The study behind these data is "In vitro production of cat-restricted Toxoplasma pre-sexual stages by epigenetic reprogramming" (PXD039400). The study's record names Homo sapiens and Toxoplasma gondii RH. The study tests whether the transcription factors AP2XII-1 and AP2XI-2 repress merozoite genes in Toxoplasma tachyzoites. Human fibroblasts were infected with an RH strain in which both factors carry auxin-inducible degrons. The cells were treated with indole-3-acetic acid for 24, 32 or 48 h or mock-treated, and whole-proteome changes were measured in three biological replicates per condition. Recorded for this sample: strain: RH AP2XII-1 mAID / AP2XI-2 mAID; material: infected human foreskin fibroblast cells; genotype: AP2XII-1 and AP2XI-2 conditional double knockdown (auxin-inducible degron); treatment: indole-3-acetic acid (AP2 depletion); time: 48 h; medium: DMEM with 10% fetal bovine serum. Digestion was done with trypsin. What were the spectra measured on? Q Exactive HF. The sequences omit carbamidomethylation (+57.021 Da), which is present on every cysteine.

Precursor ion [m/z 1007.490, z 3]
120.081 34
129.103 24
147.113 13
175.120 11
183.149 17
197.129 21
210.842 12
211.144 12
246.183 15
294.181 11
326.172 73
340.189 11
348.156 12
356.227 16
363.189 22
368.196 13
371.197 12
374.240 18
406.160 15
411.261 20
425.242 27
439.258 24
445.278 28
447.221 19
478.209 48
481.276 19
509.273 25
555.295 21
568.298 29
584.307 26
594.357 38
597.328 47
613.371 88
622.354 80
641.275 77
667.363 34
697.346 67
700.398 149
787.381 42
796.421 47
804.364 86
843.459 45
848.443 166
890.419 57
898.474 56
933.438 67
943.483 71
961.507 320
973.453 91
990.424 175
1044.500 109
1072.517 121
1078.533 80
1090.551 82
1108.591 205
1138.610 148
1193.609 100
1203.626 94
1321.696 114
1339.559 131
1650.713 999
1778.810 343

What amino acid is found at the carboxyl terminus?
Lysine, written K.

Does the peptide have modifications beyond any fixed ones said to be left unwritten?
The answer is no.

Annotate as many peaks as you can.
120.081 (imm F), 129.103 (y1-H2O+), 147.113 (y1+), 183.149 (internal PL-CO), 197.129 (b2+), 211.144 (internal PL), 326.172 (internal PLD), 348.156 (internal FEA), 363.189 (y3+), 406.160 (internal EEF), 425.242 (b4+), 439.258 (internal PLDL), 447.221 (internal FEAV), 478.209 (y4+), 568.298 (internal PLDLE), 641.275 (y5+), 667.363 (b6+), 697.346 (internal PLDLEE), 796.421 (b7+), 943.483 (b8+), 990.424 (y7+), 1072.517 (b9+), 1339.559 (y10+), 1650.713 (y13+), 1778.810 (y14+)

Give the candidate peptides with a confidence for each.
VPLDLEEFEAVKPTLFSDWYYDSEK
Confidence: 0.99

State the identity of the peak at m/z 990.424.
Ion: y7+. m/z: 990.424. Corresponds to the last 7 residues (WYYDSEK), charge 1+.